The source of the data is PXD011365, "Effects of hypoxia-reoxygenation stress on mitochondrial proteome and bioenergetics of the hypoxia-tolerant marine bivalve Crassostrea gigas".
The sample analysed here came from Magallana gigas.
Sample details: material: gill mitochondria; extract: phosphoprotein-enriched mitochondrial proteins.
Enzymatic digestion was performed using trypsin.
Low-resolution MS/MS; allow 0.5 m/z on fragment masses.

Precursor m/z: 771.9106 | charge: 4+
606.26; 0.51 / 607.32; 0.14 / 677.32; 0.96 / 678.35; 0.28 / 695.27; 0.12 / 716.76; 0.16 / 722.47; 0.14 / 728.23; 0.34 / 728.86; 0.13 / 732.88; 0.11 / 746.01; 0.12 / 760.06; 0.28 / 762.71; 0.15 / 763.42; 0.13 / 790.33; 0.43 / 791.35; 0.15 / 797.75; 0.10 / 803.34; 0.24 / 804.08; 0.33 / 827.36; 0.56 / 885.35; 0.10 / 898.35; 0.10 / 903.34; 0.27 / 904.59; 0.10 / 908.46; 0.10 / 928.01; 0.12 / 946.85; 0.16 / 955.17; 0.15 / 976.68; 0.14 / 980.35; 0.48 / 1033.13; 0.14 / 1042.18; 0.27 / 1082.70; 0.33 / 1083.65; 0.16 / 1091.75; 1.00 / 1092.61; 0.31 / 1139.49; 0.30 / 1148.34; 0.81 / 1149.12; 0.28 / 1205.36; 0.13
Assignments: 606.26 [y5], 677.32 [y6], 790.33 [y7], 903.34 [y8], 885.35 [b8], 1042.18 [b18²⁺], 695.27 [b18³⁺], 1091.75 [b19²⁺], 1148.34 [b20²⁺], 827.36 [b22³⁺], 908.46 [b24³⁺], 980.35 [b26³⁺], 976.68 [b17-H2O²⁺], 1033.13 [b18-H2O²⁺], 1082.70 [b19-H2O²⁺], 607.32 [y5+i], 678.35 [y6+i], 791.35 [y7+i]
Assignment: EGVLEELDTLKKEQEDLLVLLADQDTK
Reliability: 0.90
Modified residues: none
Chemical formula: C134H226N32O50
Theoretical neutral mass: 3083.6126 Da
Precursor error: +0.2 ppm
Share of listed intensity explained: 63%
Bond coverage: 8 of 26
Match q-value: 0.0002
Order taken from the database: E1-D8, T9-L18, D23-Q24, D25-T26